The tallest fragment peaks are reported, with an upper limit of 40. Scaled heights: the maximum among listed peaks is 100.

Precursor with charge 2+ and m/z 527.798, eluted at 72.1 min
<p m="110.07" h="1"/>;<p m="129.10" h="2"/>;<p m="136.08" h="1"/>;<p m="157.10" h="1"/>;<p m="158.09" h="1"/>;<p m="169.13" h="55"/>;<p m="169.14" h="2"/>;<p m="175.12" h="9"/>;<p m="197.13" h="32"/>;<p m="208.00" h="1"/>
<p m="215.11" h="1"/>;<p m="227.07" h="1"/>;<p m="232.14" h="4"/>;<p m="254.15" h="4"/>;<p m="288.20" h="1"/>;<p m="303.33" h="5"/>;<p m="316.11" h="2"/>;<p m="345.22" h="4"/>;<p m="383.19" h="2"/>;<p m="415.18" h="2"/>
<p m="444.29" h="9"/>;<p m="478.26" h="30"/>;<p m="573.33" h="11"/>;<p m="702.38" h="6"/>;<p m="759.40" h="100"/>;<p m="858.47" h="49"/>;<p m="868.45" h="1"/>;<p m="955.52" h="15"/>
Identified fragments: 175.12 y1 +R | 232.14 y2 +G | 345.22 y3 +L | 444.29 y4 +V | 573.33 y5 +E | 702.38 y6 +E | 759.40 y7 +G | 858.47 y8 +V | 955.52 y9 +P | 478.26 y9 2+ | 197.13 b2 +VP | 158.09 y1-NH3 | 215.11 y2-NH3 | 169.13 a2 | 129.10 int VG-CO | 157.10 int VG | 254.15 int PVG | 316.11 int GEE | 383.19 int PVGE | 415.18 int VGEE
Candidate peptides:
#1 VPVGEEVLGR, 99%
Chemical formula: C46H79N13O15; Calculated mass: 1053.5819 Da; Share of listed intensity explained: 96%; Bonds covered: 9 of 9; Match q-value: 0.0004; Observed mass: 1053.581 Da; Residues the ladder does not order: none

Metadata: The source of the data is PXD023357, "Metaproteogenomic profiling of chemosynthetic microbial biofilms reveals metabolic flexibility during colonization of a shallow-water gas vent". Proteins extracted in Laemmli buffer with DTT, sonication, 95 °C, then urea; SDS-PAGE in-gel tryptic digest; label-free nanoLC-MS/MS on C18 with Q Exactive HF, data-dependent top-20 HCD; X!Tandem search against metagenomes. Experimental condition: organism: microbial mat metagenome (Epsilon- and Gammaproteobacteria); material: filamentous microbial biofilm; setting: shallow-water marine gas vent, about 3 m depth; extract: total protein, Laemmli buffer and urea, in-gel trypsin digest; method: label-free nanoLC-MS/MS, C18, Q Exactive HF, data-dependent acquisition. Proteolytic enzyme: trypsin.